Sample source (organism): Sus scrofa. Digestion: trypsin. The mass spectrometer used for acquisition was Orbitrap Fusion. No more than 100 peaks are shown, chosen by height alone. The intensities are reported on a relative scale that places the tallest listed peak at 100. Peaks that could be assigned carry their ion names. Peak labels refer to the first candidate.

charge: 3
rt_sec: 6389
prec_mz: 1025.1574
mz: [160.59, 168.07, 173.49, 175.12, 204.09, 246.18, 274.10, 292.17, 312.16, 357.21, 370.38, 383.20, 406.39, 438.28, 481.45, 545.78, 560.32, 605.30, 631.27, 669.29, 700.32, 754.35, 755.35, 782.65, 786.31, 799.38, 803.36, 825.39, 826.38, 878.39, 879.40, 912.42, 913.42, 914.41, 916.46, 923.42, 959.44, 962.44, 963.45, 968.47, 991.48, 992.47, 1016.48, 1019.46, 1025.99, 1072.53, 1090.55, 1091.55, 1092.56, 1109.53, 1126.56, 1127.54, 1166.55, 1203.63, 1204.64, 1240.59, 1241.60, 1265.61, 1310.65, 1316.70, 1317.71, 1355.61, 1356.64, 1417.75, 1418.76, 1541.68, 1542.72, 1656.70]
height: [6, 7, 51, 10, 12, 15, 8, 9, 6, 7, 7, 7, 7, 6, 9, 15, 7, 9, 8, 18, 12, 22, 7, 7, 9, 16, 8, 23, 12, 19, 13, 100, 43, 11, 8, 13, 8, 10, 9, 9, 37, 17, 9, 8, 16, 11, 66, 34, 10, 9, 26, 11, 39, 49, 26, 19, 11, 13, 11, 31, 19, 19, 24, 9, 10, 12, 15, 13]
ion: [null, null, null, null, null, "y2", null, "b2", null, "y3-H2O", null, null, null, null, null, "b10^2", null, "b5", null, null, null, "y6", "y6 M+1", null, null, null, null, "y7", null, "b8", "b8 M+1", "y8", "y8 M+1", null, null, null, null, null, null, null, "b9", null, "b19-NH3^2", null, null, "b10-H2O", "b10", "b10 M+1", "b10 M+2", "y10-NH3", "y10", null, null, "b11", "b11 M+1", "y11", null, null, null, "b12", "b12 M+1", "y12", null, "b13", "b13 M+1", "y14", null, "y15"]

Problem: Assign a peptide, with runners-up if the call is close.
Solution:
1. KYPTDGSEIVLLTDGEDNTISAC[Carboxymethyl]FAEVK | almost certain

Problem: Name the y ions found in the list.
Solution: y2, y6, y7, y8, y10, y11, y12, y14 and y15.

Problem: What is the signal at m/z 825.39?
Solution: m/z 825.39 is labelled y7, which refers to the last 7 residues (ACFAEVK), charge 1+.